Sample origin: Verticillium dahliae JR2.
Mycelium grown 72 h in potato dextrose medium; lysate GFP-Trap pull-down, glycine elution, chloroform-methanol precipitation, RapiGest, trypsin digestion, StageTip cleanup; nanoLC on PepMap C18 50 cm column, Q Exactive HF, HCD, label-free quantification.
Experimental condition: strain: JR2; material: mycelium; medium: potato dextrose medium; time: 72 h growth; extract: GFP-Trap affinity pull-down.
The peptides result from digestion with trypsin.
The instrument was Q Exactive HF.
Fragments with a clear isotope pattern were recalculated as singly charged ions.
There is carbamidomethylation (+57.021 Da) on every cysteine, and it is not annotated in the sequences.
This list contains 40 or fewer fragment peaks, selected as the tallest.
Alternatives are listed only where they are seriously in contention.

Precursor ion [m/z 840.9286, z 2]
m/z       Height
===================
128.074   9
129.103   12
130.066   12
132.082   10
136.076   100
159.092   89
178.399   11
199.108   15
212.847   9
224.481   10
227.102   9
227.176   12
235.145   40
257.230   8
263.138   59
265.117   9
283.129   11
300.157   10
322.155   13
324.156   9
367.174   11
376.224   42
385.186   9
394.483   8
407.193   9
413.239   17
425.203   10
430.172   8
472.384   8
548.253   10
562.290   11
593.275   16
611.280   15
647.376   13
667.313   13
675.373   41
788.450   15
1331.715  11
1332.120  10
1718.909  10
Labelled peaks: imm. Y at 136.08, imm. W at 159.09, int. PT at 199.11, int. PE at 227.10, int. LL at 227.18, a2+ at 235.15, b2+ at 263.14, y2-H2O+ at 265.12, y2+ at 283.13, int. LGE at 300.16, int. PEP at 324.16, b3+ at 376.22, int. PTW at 385.19, int. LLGE at 413.24, int. PEPT at 425.20, int. PTWY at 548.25, int. PEPTW at 611.28, a6+ at 647.38, y5+ at 667.31, b6+ at 675.37, b7+ at 788.45
First choice: YVLLGEIPEPTWYT (strong, 90%)
Monoisotopic mass: 1679.8447 Da | Share of listed intensity explained: 74% | Bonds covered: 6 of 13 | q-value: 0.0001 | From protein: Dibenzothiophene desulfurization enzyme C (BJF96_g8275, A0A2J8BUJ7) | Residues: 415-428 | Precursor neutral mass: 1679.843 Da